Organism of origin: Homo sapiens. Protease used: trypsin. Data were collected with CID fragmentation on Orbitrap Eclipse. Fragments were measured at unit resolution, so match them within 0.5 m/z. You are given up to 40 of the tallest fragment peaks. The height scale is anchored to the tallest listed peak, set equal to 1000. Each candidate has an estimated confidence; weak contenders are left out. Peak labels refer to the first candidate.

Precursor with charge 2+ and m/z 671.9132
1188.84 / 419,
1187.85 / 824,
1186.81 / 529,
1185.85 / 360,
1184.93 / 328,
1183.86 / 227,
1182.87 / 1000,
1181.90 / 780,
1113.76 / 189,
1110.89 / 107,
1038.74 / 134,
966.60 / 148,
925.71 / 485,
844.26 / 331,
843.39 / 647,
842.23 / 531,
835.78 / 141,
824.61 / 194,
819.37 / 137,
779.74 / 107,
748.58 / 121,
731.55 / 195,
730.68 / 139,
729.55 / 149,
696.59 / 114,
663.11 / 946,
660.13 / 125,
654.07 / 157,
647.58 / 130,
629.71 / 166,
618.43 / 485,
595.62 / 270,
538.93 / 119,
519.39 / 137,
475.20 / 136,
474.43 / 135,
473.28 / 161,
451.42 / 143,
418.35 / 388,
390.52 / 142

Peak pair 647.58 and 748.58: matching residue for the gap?
Here the gap is 101.00, a match for threonine (T) with its residue mass of 101.05.

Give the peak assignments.
451.42 [y1], 595.62 [y3], 696.59 [y4], 824.61 [y5], 925.71 [y6], 418.35 [b1], 519.39 [b2], 647.58 [b3], 748.58 [b4], 835.78 [b5], 731.55 [b4-NH3], 390.52 [a1], 663.11 [parent-H2O^2]

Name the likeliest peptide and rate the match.
(+304.21)-LTQTSGK(+304.21) [99%]

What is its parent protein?
Proliferation marker protein Ki-67 (MKI67, P46013), residues 2018 to 2024.

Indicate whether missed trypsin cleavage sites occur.
Zero.

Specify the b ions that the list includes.
b1, b2, b3, b4 and b5.

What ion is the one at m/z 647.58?
m/z 647.58 represents b3, namely the first 3 residues (LTQ), charge 1+.